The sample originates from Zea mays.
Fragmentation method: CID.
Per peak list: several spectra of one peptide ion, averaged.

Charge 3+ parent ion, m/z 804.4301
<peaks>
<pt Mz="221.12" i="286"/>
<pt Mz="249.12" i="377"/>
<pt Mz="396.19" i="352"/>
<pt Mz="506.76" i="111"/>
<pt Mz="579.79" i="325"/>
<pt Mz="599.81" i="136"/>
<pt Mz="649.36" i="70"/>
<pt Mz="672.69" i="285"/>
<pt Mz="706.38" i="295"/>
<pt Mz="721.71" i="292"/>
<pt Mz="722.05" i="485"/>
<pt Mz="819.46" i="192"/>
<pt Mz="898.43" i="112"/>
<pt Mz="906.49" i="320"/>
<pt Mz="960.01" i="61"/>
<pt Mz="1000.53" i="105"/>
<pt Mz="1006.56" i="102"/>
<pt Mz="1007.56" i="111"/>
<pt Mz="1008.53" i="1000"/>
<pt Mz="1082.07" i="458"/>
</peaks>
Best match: TFFPYTQASHLLVSLGIDVFR
Chance of being right: 0.90
Modified residues: none; Backbone bonds with an ion: 7 of 20; Residues whose order the peaks leave open: T1-F2, Y5-V13, I17-R21
Peaks accounted for:
a2 221.12
b2 249.12
b3 396.19
y5 649.36
y18^3+ 672.69
y6 706.38
y19^3+ 721.71
y19^3+ M+1 722.05
y7 819.46
y8 906.49
y17^2+ 960.01
y18^2+ 1008.53
y19^2+ 1082.07